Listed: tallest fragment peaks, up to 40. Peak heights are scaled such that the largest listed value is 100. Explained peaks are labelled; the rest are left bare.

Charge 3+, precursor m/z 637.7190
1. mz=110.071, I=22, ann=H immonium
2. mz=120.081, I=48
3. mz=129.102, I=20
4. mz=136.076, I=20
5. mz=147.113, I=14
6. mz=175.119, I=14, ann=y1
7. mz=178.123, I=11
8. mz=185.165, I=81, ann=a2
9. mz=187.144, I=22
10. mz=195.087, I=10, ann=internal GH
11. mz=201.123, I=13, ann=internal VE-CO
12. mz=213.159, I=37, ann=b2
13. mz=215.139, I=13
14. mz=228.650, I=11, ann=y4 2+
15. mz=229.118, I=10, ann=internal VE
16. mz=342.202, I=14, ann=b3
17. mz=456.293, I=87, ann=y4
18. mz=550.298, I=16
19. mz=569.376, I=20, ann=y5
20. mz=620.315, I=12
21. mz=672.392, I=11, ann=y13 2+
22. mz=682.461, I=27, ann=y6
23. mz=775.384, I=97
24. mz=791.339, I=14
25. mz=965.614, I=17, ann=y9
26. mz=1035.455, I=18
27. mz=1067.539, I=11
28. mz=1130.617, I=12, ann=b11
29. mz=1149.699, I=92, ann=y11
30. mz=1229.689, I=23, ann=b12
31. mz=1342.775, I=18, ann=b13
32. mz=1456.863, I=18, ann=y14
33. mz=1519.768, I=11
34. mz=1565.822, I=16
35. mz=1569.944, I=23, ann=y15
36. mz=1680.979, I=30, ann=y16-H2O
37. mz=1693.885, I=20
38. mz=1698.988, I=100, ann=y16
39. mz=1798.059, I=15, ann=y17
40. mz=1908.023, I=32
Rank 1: LVELLGHPSPSVLIPALR (prob. 99%)
Formula: C89H151N23O23
Matched intensity: 64%
Order not shown by the fragments: G6-H7, P8-S9, P10-S11, P15-L17

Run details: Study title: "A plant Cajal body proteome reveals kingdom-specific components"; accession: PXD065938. Sample source (organism): Nicotiana benthamiana. Recorded for this sample: material: leaf nuclear fractions and isolated Cajal bodies; extract: fluorescence-activated sorted nuclei and particles, crosslink reversed; method: label-free, Orbitrap Exploris 480, top20 HCD; pooled peak list. Peptides were generated by digestion with trypsin. Note that fragments of known charge are reported as if singly charged.